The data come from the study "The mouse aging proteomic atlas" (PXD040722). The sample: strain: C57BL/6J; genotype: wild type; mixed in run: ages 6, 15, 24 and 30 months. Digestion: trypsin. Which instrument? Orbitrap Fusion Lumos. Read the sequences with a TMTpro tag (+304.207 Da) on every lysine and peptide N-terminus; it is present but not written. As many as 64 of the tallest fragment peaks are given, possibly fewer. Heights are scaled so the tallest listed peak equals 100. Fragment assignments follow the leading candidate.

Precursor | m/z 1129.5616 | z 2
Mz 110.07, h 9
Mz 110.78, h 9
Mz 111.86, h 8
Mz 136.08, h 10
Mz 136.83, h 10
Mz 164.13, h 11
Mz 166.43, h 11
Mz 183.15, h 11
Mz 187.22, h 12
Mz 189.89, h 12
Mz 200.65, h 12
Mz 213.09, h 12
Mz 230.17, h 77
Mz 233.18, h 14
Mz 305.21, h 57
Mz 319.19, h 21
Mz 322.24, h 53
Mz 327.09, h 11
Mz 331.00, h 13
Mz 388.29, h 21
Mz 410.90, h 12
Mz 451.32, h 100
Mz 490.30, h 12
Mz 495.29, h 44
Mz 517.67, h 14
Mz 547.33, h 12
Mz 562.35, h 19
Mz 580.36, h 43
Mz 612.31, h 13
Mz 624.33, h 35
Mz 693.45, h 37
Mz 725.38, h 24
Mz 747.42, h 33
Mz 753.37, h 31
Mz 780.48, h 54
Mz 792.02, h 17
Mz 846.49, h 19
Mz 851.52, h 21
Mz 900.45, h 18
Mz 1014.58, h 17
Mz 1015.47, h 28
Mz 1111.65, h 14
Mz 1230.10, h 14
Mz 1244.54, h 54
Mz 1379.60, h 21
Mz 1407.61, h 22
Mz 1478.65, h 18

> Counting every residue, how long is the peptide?
13 residues.

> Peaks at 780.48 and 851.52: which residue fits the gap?
Peak-to-peak difference 71.04; matches alanine (A), residue mass 71.04.

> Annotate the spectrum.
451.32: y1
580.36: y2
693.45: y3
780.48: y4
851.52: y5
1014.58: y6
495.29: b1
624.33: b2
753.37: b3
900.45: b4
1015.47: b5
1244.54: b7
1407.61: b8
1478.65: b9
562.35: y2-H2O
725.38: a3
1379.60: a8
136.08: Imm-Y
305.21: whole tag

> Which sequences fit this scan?
#1 W(kyn)EEFDDNYASLEK | 0.90

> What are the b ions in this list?
b1, b2, b3, b4, b5, b7, b8 and b9.

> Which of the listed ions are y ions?
y1, y2, y3, y4, y5 and y6.

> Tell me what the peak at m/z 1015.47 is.
Ion: b5. m/z: 1015.47. Corresponds to the first 5 residues (WEEFD), charge 1+.

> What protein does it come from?
Nesprin-2 (Syne2, Q6ZWQ0), residues 4826 to 4838.